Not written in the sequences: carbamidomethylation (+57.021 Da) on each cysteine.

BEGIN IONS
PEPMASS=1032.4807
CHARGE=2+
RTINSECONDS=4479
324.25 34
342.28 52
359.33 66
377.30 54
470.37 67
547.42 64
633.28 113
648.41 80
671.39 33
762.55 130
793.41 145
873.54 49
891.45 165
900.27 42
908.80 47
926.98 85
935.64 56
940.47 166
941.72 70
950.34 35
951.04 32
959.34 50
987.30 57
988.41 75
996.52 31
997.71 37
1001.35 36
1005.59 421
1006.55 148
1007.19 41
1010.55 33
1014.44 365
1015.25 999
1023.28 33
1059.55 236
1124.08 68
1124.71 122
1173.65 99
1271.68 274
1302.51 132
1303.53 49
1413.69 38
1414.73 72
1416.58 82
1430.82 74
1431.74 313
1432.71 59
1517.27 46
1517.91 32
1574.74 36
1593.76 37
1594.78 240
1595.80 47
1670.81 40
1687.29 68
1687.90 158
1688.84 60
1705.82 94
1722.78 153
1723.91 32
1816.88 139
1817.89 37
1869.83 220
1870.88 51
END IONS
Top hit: GHFQYCFLNENTGIETK[Label:13C(6)], probability 90%
Modified residues: a heavy SILAC label on K17
Molecular formula: C85[13C]6H132N24O29S
Theoretical neutral mass: 2062.9514 Da
Matched intensity: 33%
Backbone bonds with an ion: 6 of 16
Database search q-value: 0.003
Source protein: Endosomal protein P24B (EMP24, P32803)
Taxon: Saccharomyces cerevisiae
Neutral mass: 2062.947 Da
Order taken from the database: G1-H2, L8-K17
Marked peaks: 1124.71 = y10; 1271.68 = y11; 1431.74 = y12; 1594.78 = y13; 1722.78 = y14; 1869.83 = y15; 935.64 = y15(2+); 342.28 = b3; 470.37 = b4; 633.28 = b5; 793.41 = b6; 940.47 = b7; 1413.69 = y12-H2O; 1414.73 = y12-NH3; 1705.82 = y14-NH3; 324.25 = b3-H2O; 1432.71 = y12 isotope; 1595.80 = y13 isotope; 1723.91 = y14 isotope; 1870.88 = y15 isotope

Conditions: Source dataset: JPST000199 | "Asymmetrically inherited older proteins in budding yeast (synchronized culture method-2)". The biological source of the sample is Saccharomyces cerevisiae. The enzyme used for digestion was trypsin. The data come from LTQ Orbitrap. Fragment tolerance: 0.5 m/z.